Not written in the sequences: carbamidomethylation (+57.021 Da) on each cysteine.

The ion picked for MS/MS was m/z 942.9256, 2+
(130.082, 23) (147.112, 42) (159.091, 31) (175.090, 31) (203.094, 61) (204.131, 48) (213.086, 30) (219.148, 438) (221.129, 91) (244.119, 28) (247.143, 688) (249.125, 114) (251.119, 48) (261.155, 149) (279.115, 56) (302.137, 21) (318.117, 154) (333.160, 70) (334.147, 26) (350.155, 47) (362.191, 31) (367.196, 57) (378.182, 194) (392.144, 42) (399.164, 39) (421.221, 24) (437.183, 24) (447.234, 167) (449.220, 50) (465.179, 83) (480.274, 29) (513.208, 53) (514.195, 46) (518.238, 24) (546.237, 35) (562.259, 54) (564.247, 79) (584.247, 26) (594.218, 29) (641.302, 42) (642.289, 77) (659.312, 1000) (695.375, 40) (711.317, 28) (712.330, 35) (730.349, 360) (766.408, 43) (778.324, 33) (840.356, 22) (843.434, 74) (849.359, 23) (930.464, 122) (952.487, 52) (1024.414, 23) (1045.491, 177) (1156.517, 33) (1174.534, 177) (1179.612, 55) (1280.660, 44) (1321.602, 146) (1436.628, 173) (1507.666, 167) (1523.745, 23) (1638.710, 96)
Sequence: VFMADFEDSLAPDWNK
ID confidence: confident, 99%
Also possible: none found
PTMs: none
Theoretical neutral mass: 1883.8400 Da
Precursor error: -1.8 ppm
Peak assignments:
* 147.11 = y1 +K
* 261.16 = y2 +N
* 447.23 = y3 +W
* 562.26 = y4 +D
* 659.31 = y5 +P
* 730.35 = y6 +A
* 843.43 = y7 +L
* 930.46 = y8 +S
* 1045.49 = y9 +D
* 1174.53 = y10 +E
* 1321.60 = y11 +F
* 1436.63 = y12 +D
* 1507.67 = y13 +A
* 1638.71 = y14 +M
* 247.14 = b2 +VF
* 378.18 = b3 +M
* 449.22 = b4 +A
* 564.25 = b5 +D
* 711.32 = b6 +F
* 840.36 = b7 +E
* 641.30 = y5-H2O
* 642.29 = y5-NH3
* 1156.52 = y10-H2O
* 546.24 = b5-H2O
* 219.15 = a2
* 213.09 = internal-PD
* 251.12 = internal-FM-CO
* 279.12 = internal-FM
* 350.16 = internal-FMA
* 392.14 = internal-DFE
* 399.16 = internal-PDW
* 465.18 = internal-FMAD
* 513.21 = internal-PDWN
* 159.09 = Imm-W
Probably co-isolated: TFLDQTGGLWASGALYGK (2+), giving b2 249.13, y3 367.20, y7 695.38, y8 766.41, y9 952.49, y12 1179.61, y13 1280.66, y15 1523.75

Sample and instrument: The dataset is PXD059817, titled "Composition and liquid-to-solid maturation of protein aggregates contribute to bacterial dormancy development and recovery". The sample was sourced from Escherichia coli. Sample conditions: material: cells; extract: insoluble protein aggregates (detergent-washed pellet). Digestion of the proteins employed trypsin. The measurements were made on Q Exactive HF.